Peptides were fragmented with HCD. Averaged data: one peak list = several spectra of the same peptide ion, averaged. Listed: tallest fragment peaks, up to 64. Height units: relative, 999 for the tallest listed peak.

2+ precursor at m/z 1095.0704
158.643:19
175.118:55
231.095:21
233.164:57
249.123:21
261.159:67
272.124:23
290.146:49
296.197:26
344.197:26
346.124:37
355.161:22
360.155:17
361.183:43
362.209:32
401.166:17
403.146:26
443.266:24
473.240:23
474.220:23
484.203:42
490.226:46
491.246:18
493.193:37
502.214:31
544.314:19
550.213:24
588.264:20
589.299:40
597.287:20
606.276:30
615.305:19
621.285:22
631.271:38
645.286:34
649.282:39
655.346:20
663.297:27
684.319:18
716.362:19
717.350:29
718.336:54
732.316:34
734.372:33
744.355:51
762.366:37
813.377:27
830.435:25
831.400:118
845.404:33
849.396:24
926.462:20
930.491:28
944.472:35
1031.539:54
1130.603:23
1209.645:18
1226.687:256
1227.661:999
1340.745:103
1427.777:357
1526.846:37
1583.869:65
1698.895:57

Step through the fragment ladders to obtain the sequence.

The precursor m/z of 1095.0704 at charge 2+ translates to a neutral mass of 2188.126 Da.

From the C-terminus, the y series, with water plus one proton (19.018) as its origin:
y1 175.118: +156.100 = R
y2 290.146: +115.028 = perhaps D
y3 361.183: +71.037 = A
y4 490.226: +129.043 = E
y5 589.299: +99.073 = V
y6 718.336: +129.037 = E
y8 930.491: +212.155 = a gap that fits L/I + V (order open)
y9 1031.539: +101.048 = T
y10 1130.603: +99.064 = V
y11 1227.661: +97.058 = P
y12 1340.745: +113.084 = L/I
y13 1427.777: +87.032 = S
y14 1526.846: +99.069 = V
y15 1583.869: +57.023 = G
y16 1698.895: +115.026 = D
Gap from the last y ion to MH+: 490.24 = a stretch of undetermined residues

b series, read from the N-terminus, beginning at a proton (1.007):
b2 261.159: +260.152 = a gap that fits F + L/I (order open)
b3 362.209: +101.050 = T
b4 491.246: +129.037 = E
b5 606.276: +115.030 = D
b6 663.297: +57.021 = G
b7 762.366: +99.069 = V
b8 849.396: +87.030 = S

Reading, N- to C-terminus: [gap 260.152]TEDGVSLPVT[gap 212.155]EVEA[gap 115.028]R (unresolved stretches are given as masses). I and L are not distinguished.

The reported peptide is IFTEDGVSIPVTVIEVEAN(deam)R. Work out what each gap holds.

Gap 260.152 -> IF (260.152)
Gap 212.155 -> VI (212.152)
Gap 115.028 -> N(deam) (115.027)
Total: 2188.126 Da calculated, 2188.126 Da from the precursor.

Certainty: 0.99
Fragment annotation: y11 1227.661 | y13 1427.777 | y12 1340.745 | b2 261.159 | y15 1583.869 | a2 233.164 | y16 1698.895 | y1 175.118 | y9 1031.539 | y6 718.336 | b7-H2O 744.355 | y2 290.146 | y4 490.226 | y3 361.183 | y5 589.299 | int TED 346.124 | int FTED 493.193 | b7 762.366 | y14 1526.846 | b9-H2O 944.472 | b6-H2O 645.286 | a7 734.372 | b3 362.209 | b5 606.276 | y8 930.491 | b6 663.297 | b3-H2O 344.197 | int TEDG 403.146 | b8 849.396 | int DGV 272.124 | b4-H2O 473.240 | y10 1130.603 | int TE 231.095 | int FT 249.123 | b5-H2O 588.264 | y11-H2O 1209.645 | b4 491.246 | int EDGV 401.166